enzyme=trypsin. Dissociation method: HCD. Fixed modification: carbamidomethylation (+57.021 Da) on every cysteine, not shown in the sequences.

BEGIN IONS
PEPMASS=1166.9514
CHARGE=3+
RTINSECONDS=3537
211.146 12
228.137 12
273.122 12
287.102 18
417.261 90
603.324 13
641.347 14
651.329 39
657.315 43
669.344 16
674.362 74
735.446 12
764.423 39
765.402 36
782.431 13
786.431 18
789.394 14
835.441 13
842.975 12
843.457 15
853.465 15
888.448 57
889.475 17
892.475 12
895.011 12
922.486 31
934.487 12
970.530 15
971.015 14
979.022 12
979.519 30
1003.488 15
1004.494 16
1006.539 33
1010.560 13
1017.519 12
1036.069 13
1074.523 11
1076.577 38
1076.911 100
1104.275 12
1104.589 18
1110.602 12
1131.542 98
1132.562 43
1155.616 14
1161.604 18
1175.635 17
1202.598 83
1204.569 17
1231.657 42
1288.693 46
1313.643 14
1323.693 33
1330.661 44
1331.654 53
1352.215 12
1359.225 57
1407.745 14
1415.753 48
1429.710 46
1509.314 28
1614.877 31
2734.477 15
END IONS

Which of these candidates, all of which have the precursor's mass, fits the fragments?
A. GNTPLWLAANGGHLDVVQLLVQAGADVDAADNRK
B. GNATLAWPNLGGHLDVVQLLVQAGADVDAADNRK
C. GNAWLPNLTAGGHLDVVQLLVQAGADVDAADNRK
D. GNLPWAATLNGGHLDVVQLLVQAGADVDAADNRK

Candidate A.

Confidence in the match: 0.99
Annotated peaks:
1131.542  y11
417.261  y3
1202.598  y12
674.362  y6
1359.225  y27^2
888.448  y8
1331.654  y13 13C
1415.753  y28^2
1429.710  y14
1330.661  y13
657.315  y13-NH3^2
651.329  b6-H2O
764.423  b7-H2O
1076.577  b21-NH3^2
765.402  b7-NH3
1323.693  y26^2
922.486  b18^2
1175.635  b23-H2O^2
1004.494  y9 13C
669.344  b6
970.530  b19-NH3^2
1003.488  y9
853.465  b8
1313.643  y13-NH3
641.347  a6
789.394  y7
603.324  y5
835.441  b8-H2O
782.431  b7
273.122  b3
979.022  b19^2
892.475  y17^2
211.146  int. PL
228.137  int. VQ
1074.523  y10